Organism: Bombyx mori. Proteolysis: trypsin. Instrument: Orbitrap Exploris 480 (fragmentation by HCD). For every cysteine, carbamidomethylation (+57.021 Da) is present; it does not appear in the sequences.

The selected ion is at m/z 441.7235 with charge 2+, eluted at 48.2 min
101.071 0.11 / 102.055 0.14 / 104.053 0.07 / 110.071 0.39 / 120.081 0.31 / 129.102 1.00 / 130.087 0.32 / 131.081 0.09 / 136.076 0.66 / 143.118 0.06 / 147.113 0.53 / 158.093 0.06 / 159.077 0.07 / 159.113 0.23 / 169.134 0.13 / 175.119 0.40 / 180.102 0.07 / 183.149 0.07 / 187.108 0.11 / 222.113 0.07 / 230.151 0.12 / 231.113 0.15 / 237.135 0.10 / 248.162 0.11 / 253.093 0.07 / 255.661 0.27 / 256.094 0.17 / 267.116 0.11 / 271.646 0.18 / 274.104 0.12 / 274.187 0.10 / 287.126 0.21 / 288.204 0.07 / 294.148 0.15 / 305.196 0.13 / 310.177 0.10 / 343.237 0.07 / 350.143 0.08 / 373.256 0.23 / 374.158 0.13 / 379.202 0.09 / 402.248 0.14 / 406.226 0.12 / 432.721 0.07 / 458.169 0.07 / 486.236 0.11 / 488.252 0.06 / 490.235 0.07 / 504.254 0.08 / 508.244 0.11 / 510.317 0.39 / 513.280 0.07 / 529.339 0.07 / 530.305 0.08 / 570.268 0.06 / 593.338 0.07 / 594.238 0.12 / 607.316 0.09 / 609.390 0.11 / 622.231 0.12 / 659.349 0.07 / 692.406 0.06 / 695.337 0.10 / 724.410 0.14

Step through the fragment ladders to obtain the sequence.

Precursor m/z 441.7235 at 2+ works out to 881.432 Da neutral mass.

y-ion ladder, read starting at the C-terminus, from H2O plus a proton (19.018):
y1 147.113: +128.095 = K
y2 248.162: +101.049 = T
y3 379.202: +131.040 = M
y4 508.244: +129.042 = E
y5 607.316: +99.072 = V
Last y ion to MH+: 275.12 = a mass that would fit F + Q, or K + M(+15.99)

Combined: (275.12 Da)VEMTK. These steps give only the mass of each gap.

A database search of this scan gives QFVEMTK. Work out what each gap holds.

QF accounts for the 275.12 gap (calc. 275.127).
The whole peptide comes to 881.432 Da, against 881.432 measured.

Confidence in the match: almost certain, 98%
Marked peaks:
101.07 a1
102.06 immonium E
104.05 immonium M
120.08 immonium F
129.10 y1-H2O
130.09 y1-NH3
147.11 y1
230.15 y2-H2O
248.16 y2
379.20 y3
432.72 p-H2O^2
486.24 b4-H2O
490.24 y4-H2O
504.25 b4
508.24 y4
607.32 y5